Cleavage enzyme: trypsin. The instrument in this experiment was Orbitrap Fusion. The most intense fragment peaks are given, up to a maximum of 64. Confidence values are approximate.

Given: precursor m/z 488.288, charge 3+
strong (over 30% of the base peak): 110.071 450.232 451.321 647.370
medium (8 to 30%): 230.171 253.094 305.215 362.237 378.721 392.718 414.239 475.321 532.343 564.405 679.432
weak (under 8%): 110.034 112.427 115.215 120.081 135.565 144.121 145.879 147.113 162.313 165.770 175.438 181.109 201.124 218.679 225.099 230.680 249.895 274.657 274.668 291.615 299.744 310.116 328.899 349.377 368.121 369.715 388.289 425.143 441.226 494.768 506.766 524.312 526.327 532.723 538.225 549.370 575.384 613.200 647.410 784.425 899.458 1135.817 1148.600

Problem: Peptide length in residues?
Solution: It contains 8 residues.

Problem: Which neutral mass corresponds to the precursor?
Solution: The value is 1461.842 Da, the product of (m/z − 1.00728) and 3.

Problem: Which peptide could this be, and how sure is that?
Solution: [TMTpro]-GLGDHDLK[TMTpro] - confident

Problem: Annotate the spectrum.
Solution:
451.321 → y1
564.405 → y2
679.432 → y3
494.768 → y6++
362.237 → b1
475.321 → b2
532.343 → b3
647.370 → b4
784.425 → b5
392.718 → b5++
899.458 → b6
450.232 → b6++
441.226 → b6-H2O++
225.099 → int. DH-CO
253.094 → int. DH
310.116 → int. GDH
368.121 → int. DHD
425.143 → int. GDHD
110.071 → imm H
305.215 → tag ion

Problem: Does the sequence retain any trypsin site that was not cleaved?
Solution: Missed sites: 0.

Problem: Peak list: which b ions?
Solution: b1, b2, b3, b4, b5 and b6.

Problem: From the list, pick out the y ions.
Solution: y1, y2, y3 and y6.

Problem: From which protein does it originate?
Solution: Protein phosphatase 1H (Ppm1h, Q3UYC0), residues 390 to 397.